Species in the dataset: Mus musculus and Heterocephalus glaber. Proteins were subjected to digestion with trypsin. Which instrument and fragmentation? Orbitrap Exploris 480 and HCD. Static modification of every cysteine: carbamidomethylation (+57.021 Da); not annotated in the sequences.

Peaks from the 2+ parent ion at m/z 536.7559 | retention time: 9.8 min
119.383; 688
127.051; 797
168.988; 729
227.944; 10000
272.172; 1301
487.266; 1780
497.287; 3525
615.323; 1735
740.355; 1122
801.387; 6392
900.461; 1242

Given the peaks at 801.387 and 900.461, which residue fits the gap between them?
Here the gap is 99.074, a match for valine (V) with its residue mass of 99.068.

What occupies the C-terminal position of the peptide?
Arginine, symbol R.

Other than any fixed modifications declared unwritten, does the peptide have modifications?
Negative.

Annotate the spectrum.
mz,ion
272.172,y2
487.266,y4
615.323,y5
801.387,y7
900.461,y8

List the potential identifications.
GDVGEQQSPR [firm]

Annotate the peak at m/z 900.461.
The ion at m/z 900.461 is y8, corresponding to the last 8 residues (VGEQQSPR), charge 1+.

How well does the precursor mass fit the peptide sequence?
The computed m/z is 536.7545; the error is therefore +2.6 ppm.

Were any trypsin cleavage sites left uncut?
No missed sites.

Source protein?
Selenocysteine lyase (GW7_08774, G5BHH1, Heterocephalus glaber), residues 182 to 191 (other genes whose proteins hold it: 1).